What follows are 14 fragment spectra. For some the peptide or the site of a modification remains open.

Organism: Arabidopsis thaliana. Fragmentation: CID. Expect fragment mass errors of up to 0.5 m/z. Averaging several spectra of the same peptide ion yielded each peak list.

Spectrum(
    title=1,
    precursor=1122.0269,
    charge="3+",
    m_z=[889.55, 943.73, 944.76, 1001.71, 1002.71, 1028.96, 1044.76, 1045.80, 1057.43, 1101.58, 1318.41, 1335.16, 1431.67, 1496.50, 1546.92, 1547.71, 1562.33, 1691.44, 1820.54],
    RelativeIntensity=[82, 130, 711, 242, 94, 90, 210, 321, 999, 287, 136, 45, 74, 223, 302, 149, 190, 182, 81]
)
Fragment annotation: 889.55 -> y7 | 1318.41 -> b11 | 1562.33 -> b13 | 1691.44 -> b14 | 1820.54 -> b15 | 1431.67 -> b23^2 | 1496.50 -> b24^2 | 1546.92 -> b25^2 | 1335.16 -> b12-H3PO4
ID: (+28.03)-GM(+15.99)DVDEDDS(+79.97)DDDEEEDS(+79.97)EDEEEEETPK(+28.03) (tentative, 45%); alternatively (+28.03)-GM(+15.99)DVDEDDS(+79.97)DDDEEEDSEDEEEEET(+79.97)PK(+28.03) (speculative, 10%)

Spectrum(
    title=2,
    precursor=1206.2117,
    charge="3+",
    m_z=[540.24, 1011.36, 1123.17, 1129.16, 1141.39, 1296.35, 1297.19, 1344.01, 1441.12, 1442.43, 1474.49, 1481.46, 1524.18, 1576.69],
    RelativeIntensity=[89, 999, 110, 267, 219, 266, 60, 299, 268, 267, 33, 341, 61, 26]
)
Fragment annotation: no assignments
ID: unassigned

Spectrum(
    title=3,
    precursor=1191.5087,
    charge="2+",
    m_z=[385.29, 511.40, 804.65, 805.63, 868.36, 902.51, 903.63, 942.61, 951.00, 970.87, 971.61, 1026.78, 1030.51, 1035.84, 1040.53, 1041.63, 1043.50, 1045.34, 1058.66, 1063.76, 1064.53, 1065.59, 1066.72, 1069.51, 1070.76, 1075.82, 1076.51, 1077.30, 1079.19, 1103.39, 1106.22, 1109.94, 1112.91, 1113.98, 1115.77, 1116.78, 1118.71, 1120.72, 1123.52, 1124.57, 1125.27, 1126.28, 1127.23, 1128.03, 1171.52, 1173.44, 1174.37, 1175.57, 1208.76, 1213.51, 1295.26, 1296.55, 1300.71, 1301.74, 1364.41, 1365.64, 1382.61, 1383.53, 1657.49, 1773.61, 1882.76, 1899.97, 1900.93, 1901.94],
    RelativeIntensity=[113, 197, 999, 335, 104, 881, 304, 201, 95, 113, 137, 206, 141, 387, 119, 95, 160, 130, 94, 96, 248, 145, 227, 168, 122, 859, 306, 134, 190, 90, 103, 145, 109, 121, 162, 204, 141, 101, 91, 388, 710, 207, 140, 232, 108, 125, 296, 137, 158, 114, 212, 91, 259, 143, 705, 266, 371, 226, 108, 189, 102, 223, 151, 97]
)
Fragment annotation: 902.51 -> y8 | 1069.51 -> y9 | 1213.51 -> y11 | 1300.71 -> y12 | 868.36 -> b7 | 511.40 -> y5-H3PO4 | 804.65 -> y8-H3PO4 | 971.61 -> y9-H3PO4 | 1058.66 -> y10-H3PO4 | 1115.77 -> y11-H3PO4 | 1064.53 -> b9-H2O | 1208.76 -> b11-H2O | 1296.55 -> b12-NH3 | 1382.61 -> b13-H3PO4 | 385.29 -> b4-H3PO4 or y3 | 1899.97 -> y17 or b18-H3PO4 | 903.63 -> y8 iso1 | 1301.74 -> y12 iso1 | 1383.53 -> b13-H3PO4 iso1
ID: (+28.03)-LSSS(+79.97)PQC(+57.02)TLSGSS(+79.97)PPVGS(+79.97)LPK(+28.03) (fair, 65%); alternatively (+28.03)-LSS(+79.97)SPQC(+57.02)TLSGSS(+79.97)PPVGS(+79.97)LPK(+28.03) (speculative, 15%); alternatively (+28.03)-LS(+79.97)SSPQC(+57.02)TLSGSS(+79.97)PPVGS(+79.97)LPK(+28.03) (speculative, 10%)

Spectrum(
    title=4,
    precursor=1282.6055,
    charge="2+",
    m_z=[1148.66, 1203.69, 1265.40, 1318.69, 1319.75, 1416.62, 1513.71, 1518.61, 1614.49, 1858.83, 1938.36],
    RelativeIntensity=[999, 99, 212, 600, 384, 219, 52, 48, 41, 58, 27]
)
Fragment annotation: 1148.66 -> y11 | 1416.62 -> b11 | 1858.83 -> b16 | 1203.69 -> b10-H3PO4 | 1318.69 -> b11-H3PO4 | 1319.75 -> b11-H3PO4 iso1
ID: (+42.01)-MIS(+79.97)RSYTNLLDLASGNFPVMGR (speculative, 20%); alternatively (+42.01)-MISRS(+79.97)YTNLLDLASGNFPVMGR (speculative, 20%); alternatively (+42.01)-MISRSYT(+79.97)NLLDLASGNFPVMGR (speculative, 15%)

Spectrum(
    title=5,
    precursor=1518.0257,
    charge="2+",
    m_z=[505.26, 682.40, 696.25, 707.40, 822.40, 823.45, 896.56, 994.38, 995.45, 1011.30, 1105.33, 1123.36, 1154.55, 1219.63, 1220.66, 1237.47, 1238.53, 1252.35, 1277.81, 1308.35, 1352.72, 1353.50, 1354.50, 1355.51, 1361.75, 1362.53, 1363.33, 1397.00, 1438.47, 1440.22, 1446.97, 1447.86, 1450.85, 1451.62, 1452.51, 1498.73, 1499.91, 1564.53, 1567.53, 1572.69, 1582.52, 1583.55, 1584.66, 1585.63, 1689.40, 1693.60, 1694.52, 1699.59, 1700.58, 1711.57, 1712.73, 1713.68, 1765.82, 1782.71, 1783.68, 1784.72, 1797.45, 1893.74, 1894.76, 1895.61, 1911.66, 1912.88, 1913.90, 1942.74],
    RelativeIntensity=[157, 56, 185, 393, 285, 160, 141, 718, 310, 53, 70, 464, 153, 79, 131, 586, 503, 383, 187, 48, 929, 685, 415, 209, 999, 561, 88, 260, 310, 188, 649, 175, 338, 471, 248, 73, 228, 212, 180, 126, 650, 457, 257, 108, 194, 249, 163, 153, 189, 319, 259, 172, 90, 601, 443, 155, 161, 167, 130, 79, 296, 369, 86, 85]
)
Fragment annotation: 995.45 -> y9 | 1238.53 -> y11 | 1583.55 -> y14 | 1783.68 -> y16 | 1446.97 -> y26^2 | 994.38 -> b9 | 1123.36 -> b10 | 1252.35 -> b11 | 1567.53 -> b14 | 1911.66 -> b17 | 696.25 -> b7-H3PO4 | 1105.33 -> b10-H2O | 1154.55 -> b11-H3PO4 | 1699.59 -> b16-H3PO4 | 1893.74 -> b17-H2O | 1942.74 -> b18-H3PO4 | 1700.58 -> b16-H3PO4 iso1 | 1784.72 -> y16 iso1 | 1894.76 -> b17-H2O iso1
ID: (+28.03)-DAPAES(+79.97)DAEEEAEDDDNEGDDSDN(+0.98)ESK(+28.03) (good, 95%)
Calculated mass: 3034.0368 Da

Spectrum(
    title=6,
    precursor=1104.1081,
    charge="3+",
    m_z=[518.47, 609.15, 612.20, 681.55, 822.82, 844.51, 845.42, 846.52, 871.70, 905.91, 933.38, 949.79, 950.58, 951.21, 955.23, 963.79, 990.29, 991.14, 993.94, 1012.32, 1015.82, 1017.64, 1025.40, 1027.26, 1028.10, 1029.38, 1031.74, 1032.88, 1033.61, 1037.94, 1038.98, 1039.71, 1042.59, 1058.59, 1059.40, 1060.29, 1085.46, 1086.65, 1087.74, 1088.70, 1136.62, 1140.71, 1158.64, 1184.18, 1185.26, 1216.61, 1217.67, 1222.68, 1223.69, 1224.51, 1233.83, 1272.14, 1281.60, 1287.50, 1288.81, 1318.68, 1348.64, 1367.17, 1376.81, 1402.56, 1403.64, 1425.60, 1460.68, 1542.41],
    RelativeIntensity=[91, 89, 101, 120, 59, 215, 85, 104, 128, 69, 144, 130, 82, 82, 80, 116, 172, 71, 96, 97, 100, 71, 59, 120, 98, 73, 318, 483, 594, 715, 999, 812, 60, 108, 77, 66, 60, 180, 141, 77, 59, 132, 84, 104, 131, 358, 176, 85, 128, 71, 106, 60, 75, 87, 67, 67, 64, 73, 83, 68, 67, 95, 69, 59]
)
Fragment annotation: 518.47 -> y5 | 681.55 -> y6 | 844.51 -> y7 | 1158.64 -> y10 | 1287.50 -> y11 | 846.52 -> b7 | 933.38 -> b8 | 1216.61 -> b11 | 609.15 -> b11^2 | 871.70 -> b16^2 | 1233.83 -> b22^2 | 1038.98 -> y18-H2O^2 | 1184.18 -> y22-H3PO4^2 | 1542.41 -> y28-H3PO4^2 | 822.82 -> b16-H3PO4^2 | 963.79 -> b18-H3PO4^2 | 1185.26 -> b22-H3PO4^2 | 955.23 -> b17^2 or y16^2 | 1012.32 -> b18^2 or y27^3 | 845.42 -> y7 iso1 | 1217.67 -> b11 iso1
ID: (+28.03)-TFADLNRSPADGEGS(+79.97)DS(+79.97)DEANEYYTGGQK(+28.03) (tentative, 60%); alternatively (+28.03)-TFADLNRS(+79.97)PADGEGSDS(+79.97)DEANEYYTGGQK(+28.03) (speculative, 30%)

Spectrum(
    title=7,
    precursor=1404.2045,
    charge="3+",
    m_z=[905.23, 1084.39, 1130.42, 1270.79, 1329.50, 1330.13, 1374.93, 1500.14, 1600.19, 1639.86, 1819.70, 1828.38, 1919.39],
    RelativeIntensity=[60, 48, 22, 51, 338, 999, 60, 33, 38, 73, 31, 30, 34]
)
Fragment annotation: 905.23 -> b8 | 1919.39 -> b16 | 1374.93 -> b23-H2O^2 | 1130.42 -> b28-H3PO4^3
ID: (+28.03)-GMDVDEDDS(+79.97)DDDEEEDSEDEEEEET(+79.97)PK(+28.03)K(+28.03)PEPINK(+28.03) (speculative, 30%); alternatively (+28.03)-GMDVDEDDS(+79.97)DDDEEEDS(+79.97)EDEEEEETPK(+28.03)K(+28.03)PEPINK(+28.03) (speculative, 15%); alternatively (+28.03)-GMDVDEDDSDDDEEEDS(+79.97)EDEEEEET(+79.97)PK(+28.03)K(+28.03)PEPINK(+28.03) (speculative, 15%)

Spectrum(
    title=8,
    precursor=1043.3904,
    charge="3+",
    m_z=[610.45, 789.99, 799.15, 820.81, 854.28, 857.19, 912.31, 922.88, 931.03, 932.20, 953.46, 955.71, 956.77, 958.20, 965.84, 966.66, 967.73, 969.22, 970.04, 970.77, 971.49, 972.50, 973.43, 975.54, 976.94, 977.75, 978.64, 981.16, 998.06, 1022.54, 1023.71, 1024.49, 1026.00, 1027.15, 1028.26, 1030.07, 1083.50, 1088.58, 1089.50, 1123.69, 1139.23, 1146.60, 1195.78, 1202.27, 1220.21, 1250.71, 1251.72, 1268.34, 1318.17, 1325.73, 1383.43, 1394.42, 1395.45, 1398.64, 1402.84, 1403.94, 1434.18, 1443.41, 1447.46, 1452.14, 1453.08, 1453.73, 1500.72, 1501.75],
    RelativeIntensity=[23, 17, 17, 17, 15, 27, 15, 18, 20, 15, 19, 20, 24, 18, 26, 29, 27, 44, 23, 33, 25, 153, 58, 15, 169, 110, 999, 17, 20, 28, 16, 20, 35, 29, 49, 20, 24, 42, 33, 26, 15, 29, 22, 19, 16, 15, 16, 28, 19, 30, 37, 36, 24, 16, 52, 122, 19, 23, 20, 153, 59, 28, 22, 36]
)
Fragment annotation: 1088.58 -> y17^2 | 1146.60 -> y19-H3PO4^2 | 1383.43 -> y23-H3PO4^2 | 1452.14 -> y24-H3PO4^2 | 1123.69 -> b19-H3PO4^2
ID: (+28.03)-VHDDDEDVS(+79.97)SEDENETHN(+0.98)S(+79.97)NAVYYK(+28.03) (speculative, 25%); alternatively (+28.03)-VHDDDEDVSS(+79.97)EDENETHN(+0.98)S(+79.97)NAVYYK(+28.03) (speculative, 10%); alternatively (+28.03)-VHDDDEDVS(+79.97)SEDENET(+79.97)HN(+0.98)SNAVYYK(+28.03) (speculative, 10%); alternatively (+28.03)-VHDDDEDVS(+79.97)S(+79.97)EDEN(+0.98)ETHNSNAVYYK(+28.03) (speculative, 10%)

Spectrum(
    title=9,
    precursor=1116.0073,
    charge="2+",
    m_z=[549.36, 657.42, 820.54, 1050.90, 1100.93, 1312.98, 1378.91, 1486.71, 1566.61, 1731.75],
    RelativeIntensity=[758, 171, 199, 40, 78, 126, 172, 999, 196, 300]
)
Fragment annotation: 549.36 -> b4 | 820.54 -> b7 | 1378.91 -> b13 | 657.42 -> y13-H3PO4^2 | 1731.75 -> y17-H3PO4
ID: (+28.03)-LFLFPSSPISGGFGSEGS(+79.97)T(+79.97)K(+28.03) (speculative, 30%); alternatively (+28.03)-LFLFPSSPISGGFGS(+79.97)EGS(+79.97)TK(+28.03) (speculative, 25%); alternatively (+28.03)-LFLFPSSPISGGFGS(+79.97)EGST(+79.97)K(+28.03) (speculative, 15%); alternatively (+28.03)-LFLFPSSPIS(+79.97)GGFGSEGS(+79.97)TK(+28.03) (speculative, 10%)

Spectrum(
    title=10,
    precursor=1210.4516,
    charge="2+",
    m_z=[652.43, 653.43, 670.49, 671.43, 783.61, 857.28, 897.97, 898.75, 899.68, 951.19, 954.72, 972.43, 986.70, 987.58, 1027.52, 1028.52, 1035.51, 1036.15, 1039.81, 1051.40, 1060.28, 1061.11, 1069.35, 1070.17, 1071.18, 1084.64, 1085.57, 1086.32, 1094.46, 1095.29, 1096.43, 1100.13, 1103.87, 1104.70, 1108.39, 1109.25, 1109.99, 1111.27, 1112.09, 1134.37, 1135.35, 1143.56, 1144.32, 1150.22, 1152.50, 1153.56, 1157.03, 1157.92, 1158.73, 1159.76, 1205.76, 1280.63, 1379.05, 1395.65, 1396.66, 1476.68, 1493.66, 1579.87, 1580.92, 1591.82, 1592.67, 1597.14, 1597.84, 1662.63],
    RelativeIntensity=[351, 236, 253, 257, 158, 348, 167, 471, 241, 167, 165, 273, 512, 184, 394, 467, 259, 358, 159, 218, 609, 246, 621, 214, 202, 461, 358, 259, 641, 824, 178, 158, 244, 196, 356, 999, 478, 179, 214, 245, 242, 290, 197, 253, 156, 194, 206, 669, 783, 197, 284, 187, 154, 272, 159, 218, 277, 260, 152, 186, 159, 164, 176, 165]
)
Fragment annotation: 857.28 -> y8 | 972.43 -> y9 | 1095.29 -> b19-H3PO4^2
ID: (+42.01)-KVEEVKDES(+79.97)S(+79.97)DDAGM(+15.99)MGLFD (tentative, 40%); alternatively (+42.01)-KVEEVKDES(+79.97)S(+79.97)DDAGMM(+15.99)GLFD (tentative, 40%); alternatively K(+42.01)VEEVKDES(+79.97)S(+79.97)DDAGMM(+15.99)GLFD (speculative, 5%)

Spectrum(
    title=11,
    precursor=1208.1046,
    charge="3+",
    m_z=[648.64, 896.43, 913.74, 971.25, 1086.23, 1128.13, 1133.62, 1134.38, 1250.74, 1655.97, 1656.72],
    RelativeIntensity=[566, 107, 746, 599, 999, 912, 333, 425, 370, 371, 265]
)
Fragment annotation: 648.64 -> y11^2 | 913.74 -> y16^2 | 971.25 -> y17^2 | 1086.23 -> y19^2 | 1250.74 -> y22^2 | 1128.13 -> y31-H3PO4^3 | 896.43 -> b9-H3PO4 | 1655.97 -> y29^2 or y30-H3PO4^2
ID: (+28.03)-DAPAES(+79.97)DAEEEAEDDDNEGDDSDNESK(+42.01)SEETK (speculative, 25%); alternatively (+28.03)-DAPAESDAEEEAEDDDNEGDDSDNESK(+42.01)S(+79.97)EETK (speculative, 5%); alternatively (+28.03)-DAPAESDAEEEAEDDDNEGDDSDNES(+79.97)K(+42.01)SEETK (speculative, 5%); alternatively (+28.03)-DAPAESDAEEEAEDDDNEGDDS(+79.97)DNESK(+42.01)SEETK (speculative, 5%)

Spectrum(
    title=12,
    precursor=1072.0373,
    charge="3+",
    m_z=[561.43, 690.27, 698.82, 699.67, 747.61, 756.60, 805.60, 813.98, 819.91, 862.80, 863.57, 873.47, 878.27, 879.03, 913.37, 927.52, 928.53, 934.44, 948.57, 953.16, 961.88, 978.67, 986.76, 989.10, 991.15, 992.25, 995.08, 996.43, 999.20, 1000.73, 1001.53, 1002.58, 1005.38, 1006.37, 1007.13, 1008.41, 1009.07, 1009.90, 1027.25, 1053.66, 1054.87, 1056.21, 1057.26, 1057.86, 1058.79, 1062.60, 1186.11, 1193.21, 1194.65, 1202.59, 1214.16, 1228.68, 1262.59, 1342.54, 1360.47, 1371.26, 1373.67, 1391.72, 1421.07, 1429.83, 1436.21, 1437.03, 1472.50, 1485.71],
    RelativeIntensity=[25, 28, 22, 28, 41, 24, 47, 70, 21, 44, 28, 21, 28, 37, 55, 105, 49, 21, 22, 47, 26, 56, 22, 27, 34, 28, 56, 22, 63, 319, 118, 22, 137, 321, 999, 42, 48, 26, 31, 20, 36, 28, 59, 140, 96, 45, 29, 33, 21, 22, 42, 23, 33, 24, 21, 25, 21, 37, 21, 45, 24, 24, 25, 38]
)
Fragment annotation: 561.43 -> y5 | 690.27 -> y6 | 1005.38 -> y9 | 1062.60 -> y10 | 1360.47 -> y12 | 1194.65 -> y21^2 | 1027.25 -> b8 | 927.52 -> b15^2 | 1262.59 -> y12-H3PO4 | 879.03 -> b15-H3PO4^2 | 1214.16 -> b21-H3PO4^2
ID: (+28.03)-TQ(+0.98)T(+79.97)EEEAEHESDDDES(+79.97)MGGEEEEEAGK(+28.03) (speculative, 35%); alternatively (+28.03)-T(+79.97)Q(+0.98)TEEEAEHESDDDES(+79.97)MGGEEEEEAGK(+28.03) (speculative, 35%); alternatively (+28.03)-TQ(+0.98)TEEEAEHES(+79.97)DDDES(+79.97)MGGEEEEEAGK(+28.03) (speculative, 30%)

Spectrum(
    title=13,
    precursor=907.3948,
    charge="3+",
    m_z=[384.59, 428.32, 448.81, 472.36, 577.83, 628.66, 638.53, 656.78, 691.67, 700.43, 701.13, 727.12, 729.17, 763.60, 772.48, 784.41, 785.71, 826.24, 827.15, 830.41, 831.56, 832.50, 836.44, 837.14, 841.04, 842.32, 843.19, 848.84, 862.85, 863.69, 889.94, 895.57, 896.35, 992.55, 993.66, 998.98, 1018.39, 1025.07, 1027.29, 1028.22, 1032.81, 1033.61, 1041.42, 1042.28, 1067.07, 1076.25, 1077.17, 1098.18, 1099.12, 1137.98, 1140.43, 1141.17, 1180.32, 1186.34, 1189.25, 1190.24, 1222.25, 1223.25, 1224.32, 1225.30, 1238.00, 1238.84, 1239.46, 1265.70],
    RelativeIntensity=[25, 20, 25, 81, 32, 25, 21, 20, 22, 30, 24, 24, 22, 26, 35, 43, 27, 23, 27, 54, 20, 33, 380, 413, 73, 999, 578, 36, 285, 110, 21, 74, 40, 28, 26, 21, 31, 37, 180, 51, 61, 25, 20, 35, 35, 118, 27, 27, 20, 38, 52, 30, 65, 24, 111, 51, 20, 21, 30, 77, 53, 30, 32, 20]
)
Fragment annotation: 472.36 -> y4 | 836.44 -> b15^2 | 1238.00 -> b22^2 | 727.12 -> y7-H3PO4 | 1076.25 -> b20-H3PO4^2 | 1189.25 -> b22-H3PO4^2 | 1224.32 -> b23-H3PO4^2
ID: (+28.03)-RSK(+28.03)PIEEEETGSGSQS(+79.97)GGES(+79.97)PEAK(+28.03) (tentative, 50%); alternatively (+28.03)-RSK(+28.03)PIEEEETGSGS(+79.97)QSGGES(+79.97)PEAK(+28.03) (tentative, 40%); alternatively (+28.03)-RSK(+28.03)PIEEEETGS(+79.97)GSQSGGES(+79.97)PEAK(+28.03) (speculative, 5%)

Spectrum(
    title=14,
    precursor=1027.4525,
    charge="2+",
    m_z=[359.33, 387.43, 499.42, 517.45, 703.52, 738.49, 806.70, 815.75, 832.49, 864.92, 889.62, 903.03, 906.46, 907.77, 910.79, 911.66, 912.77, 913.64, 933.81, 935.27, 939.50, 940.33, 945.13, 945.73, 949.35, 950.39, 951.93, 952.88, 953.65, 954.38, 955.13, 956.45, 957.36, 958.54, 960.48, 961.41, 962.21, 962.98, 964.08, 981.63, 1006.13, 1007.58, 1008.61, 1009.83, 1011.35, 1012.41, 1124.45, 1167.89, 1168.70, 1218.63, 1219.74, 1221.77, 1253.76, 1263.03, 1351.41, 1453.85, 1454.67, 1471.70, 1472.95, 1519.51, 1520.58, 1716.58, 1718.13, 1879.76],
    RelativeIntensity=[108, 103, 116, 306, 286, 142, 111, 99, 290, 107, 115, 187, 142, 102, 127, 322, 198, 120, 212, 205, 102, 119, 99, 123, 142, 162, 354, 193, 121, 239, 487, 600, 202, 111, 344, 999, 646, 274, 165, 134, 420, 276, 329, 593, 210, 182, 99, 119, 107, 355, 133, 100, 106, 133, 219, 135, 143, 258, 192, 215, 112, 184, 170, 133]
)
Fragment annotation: 359.33 -> y3 | 517.45 -> y5 | 703.52 -> y7 | 832.49 -> y8 | 1218.63 -> y12 | 387.43 -> b4 | 1351.41 -> b12 | 1879.76 -> b18 | 499.42 -> y5-H2O | 1124.45 -> b11-H3PO4 | 1519.51 -> b14-H2O | 1219.74 -> y12 iso1 | 1520.58 -> b14-H2O iso1
ID: (+28.03)-ISSAS(+79.97)S(+79.97)DGTEVESVGTAIK(+28.03) (fair, 65%); alternatively (+28.03)-IS(+79.97)SAS(+79.97)SDGTEVESVGTAIK(+28.03) (speculative, 5%); alternatively (+28.03)-ISS(+79.97)ASS(+79.97)DGTEVESVGTAIK(+28.03) (speculative, 5%); alternatively (+28.03)-ISS(+79.97)AS(+79.97)SDGTEVESVGTAIK(+28.03) (speculative, 5%)